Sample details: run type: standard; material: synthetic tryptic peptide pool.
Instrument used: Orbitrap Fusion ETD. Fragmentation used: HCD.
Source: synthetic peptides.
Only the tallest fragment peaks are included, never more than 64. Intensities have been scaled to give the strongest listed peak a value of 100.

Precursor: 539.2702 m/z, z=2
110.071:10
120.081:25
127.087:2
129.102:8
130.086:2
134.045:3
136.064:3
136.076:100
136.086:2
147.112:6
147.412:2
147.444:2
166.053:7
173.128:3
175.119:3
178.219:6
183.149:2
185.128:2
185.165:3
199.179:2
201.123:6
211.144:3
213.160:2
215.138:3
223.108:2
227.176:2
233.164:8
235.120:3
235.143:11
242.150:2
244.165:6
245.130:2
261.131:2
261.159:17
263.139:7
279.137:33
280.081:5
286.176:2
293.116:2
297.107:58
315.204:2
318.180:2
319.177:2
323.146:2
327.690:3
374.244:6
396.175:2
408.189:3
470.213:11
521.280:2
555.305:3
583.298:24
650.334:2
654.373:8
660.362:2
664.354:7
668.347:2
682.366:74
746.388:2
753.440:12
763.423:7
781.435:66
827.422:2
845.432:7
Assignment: GAHGFLVVYD
How sure: near certain, 99%
PTMs: none | Calculated monoisotopic mass: 1076.5291 Da | Precursor mass error: -3.0 ppm | Bonds covered: 6 of 9 | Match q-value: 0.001 | Precursor neutral mass: 1076.526 Da | Termini: one end was not made by the enzyme | Order taken from the database: G1-G4
Fragment annotation: y1 +D at 134.045, y2 +Y at 297.107, y3 +V at 396.175, b4 at 323.146, b5 +F at 470.213, b6 +L at 583.298, b7 +V at 682.366, b8 +V at 781.435, b7-H2O at 664.354, b8-H2O at 763.423, a6 at 555.305, a7 at 654.373, a8 at 753.440, internal LV-CO at 185.165, internal LV at 213.160, internal FL-CO at 233.164, internal VY-CO at 235.143, internal FL at 261.159, internal VY at 263.139, internal GFL at 318.180, imm(H) at 110.071, imm(F) at 120.081, imm(Y) at 136.076